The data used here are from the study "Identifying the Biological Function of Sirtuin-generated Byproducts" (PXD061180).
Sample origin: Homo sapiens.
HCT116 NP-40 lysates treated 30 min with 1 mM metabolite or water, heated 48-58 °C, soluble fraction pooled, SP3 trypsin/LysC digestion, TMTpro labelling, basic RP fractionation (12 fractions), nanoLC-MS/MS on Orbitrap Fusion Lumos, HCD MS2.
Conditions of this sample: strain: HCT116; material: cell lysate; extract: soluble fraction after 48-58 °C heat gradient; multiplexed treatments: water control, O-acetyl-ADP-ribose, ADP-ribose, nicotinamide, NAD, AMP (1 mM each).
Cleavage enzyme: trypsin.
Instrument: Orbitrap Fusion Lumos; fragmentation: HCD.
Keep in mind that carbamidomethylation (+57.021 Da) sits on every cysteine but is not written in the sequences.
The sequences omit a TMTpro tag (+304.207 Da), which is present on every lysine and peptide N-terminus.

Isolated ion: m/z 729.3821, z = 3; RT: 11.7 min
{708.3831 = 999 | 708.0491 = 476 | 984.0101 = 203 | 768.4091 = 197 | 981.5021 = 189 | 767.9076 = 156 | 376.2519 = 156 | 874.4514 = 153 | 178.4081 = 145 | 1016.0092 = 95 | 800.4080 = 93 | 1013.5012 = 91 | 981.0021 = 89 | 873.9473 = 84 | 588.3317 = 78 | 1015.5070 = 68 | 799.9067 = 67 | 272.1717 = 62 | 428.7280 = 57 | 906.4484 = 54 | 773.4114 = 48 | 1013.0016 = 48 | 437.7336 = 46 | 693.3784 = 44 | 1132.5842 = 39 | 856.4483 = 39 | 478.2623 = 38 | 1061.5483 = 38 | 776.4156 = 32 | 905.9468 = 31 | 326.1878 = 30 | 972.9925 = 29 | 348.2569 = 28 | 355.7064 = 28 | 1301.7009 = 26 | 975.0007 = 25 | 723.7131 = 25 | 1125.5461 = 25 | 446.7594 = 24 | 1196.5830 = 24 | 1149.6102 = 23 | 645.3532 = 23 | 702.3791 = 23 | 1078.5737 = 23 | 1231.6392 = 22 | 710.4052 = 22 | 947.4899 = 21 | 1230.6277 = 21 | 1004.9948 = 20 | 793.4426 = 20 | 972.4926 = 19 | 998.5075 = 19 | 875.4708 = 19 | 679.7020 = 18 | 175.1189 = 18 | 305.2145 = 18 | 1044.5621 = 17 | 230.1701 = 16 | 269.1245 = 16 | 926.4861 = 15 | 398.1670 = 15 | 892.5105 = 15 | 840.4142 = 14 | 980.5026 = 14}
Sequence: APDGQTVAGEVM[+15.9949]GPQRPR (99%)
Elemental formula: C85[13C]7H153N27[15N]2O30S
Theoretical neutral mass: 2185.1234 Da
Mass error: +0.5 ppm
Intensity explained: 67%
Bonds covered: 10 of 17
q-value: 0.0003
Measured neutral mass: 2185.124 Da
Order taken from the database: P2-D3, V7-A8, G9-E10, V11-M12, G13-R16
Peaks accounted for: precursor-CH4SO^3 M+1 708.3831, precursor-CH4SO^3 708.0491, y15-CH4SO^2 M+1 768.4091, y15-CH4SO^2 767.9076, b1 376.2519, b6 874.4514, y15^2 M+1 800.4080, y17-CH4SO^2 873.9473, b3 588.3317, y15^2 799.9067, y2 272.1717, y17^2 M+1 906.4484, b5 773.4114, y6-NH3 693.3784, b6-H2O 856.4483, y17^2 905.9468, a1 348.2569, y6^2 355.7064, precursor-NH3^3 723.7131, y10-NH3 1125.5461, y11-NH3 1196.5830, y11-CH4SO 1149.6102, b4 645.3532, y10-CH4SO 1078.5737, b10 M+1 1231.6392, y6 710.4052, b10 1230.6277, y7-CH4SO 793.4426, y1 175.1189, intact tag 305.2145, b8 1044.5621, y8-CH4SO 892.5105, y7-NH3 840.4142